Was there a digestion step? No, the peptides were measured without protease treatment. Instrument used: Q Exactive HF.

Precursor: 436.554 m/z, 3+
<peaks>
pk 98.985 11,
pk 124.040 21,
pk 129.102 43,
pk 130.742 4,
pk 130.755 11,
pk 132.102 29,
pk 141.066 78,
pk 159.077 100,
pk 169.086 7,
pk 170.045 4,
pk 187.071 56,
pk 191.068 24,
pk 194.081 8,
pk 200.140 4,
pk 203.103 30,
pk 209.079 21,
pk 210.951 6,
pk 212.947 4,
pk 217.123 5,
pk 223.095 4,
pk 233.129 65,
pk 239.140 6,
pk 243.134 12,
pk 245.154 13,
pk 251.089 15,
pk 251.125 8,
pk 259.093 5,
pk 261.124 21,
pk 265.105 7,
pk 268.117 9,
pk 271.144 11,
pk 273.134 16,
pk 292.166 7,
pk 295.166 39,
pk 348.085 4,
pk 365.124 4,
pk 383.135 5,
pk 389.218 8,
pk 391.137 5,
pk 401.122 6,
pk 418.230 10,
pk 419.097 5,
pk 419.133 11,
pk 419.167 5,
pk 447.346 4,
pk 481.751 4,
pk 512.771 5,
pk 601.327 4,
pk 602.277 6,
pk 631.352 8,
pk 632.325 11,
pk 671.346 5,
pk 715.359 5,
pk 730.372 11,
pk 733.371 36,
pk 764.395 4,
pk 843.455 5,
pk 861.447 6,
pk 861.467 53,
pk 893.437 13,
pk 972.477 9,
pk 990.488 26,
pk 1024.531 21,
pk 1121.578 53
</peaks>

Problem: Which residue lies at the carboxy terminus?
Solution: The residue is leucine or isoleucine (L/I).

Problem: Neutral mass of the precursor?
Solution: (m/z − 1.00728) × 3 = 1306.640 Da.

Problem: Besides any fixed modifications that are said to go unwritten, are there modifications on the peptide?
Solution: No, none.

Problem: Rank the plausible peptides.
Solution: GEPYKTAKGDEL
How sure: almost certain

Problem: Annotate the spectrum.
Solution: 132.10 y1 | 632.33 y6 | 733.37 y7 | 861.47 y8 | 1024.53 y9 | 512.77 y9++ | 1121.58 y10 | 187.07 b2 | 243.13 y2-H2O | 715.36 y7-H2O | 843.46 y8-H2O | 159.08 a2 | 389.22 PYK internal

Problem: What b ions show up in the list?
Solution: b2.

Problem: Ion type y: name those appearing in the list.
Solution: y1, y6, y7, y8, y9 and y10.